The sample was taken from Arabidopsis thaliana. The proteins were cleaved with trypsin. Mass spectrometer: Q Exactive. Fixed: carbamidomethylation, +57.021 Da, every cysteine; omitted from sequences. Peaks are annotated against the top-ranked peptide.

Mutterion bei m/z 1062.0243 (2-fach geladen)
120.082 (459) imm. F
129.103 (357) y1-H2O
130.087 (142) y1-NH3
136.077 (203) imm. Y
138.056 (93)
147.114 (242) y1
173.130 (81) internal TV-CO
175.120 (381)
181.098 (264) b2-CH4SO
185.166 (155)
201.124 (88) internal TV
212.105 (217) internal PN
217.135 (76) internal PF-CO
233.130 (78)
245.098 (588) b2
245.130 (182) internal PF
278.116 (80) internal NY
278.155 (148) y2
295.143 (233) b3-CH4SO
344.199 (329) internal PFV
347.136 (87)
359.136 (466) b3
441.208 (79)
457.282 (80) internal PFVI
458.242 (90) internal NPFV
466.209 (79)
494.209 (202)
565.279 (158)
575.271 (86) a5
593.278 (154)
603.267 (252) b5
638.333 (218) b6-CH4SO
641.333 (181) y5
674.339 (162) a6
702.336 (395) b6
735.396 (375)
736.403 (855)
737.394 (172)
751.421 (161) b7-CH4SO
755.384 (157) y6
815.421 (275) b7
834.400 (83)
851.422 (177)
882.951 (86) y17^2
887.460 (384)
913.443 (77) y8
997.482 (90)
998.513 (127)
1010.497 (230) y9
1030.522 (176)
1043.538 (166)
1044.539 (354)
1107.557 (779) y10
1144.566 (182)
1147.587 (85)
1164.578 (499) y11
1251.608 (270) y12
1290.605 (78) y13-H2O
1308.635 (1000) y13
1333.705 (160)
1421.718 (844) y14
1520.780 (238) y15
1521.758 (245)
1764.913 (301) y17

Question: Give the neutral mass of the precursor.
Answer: With 1.00728 as the proton mass, (m/z − 1.00728) × 2 = 2122.034 Da.

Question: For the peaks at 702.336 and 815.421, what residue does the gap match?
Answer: Gap: 113.085 | Match: leucine or isoleucine (L/I) | Residue mass: 113.084

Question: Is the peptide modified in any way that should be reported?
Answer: The answer is yes: oxidation on M1.

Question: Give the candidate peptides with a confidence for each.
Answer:
1) M(+15.99)PNPFVIGSGPPGTNYTVMK (confidence 99%)

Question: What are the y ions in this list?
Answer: y1, y2, y5, y6, y8, y9, y10, y11, y12, y13, y14, y15 and y17.

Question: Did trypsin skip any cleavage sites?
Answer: None.

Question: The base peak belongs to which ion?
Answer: m/z 1308.635 is y13: the last 13 residues (GSGPPGTNYTVMK), charge 1+.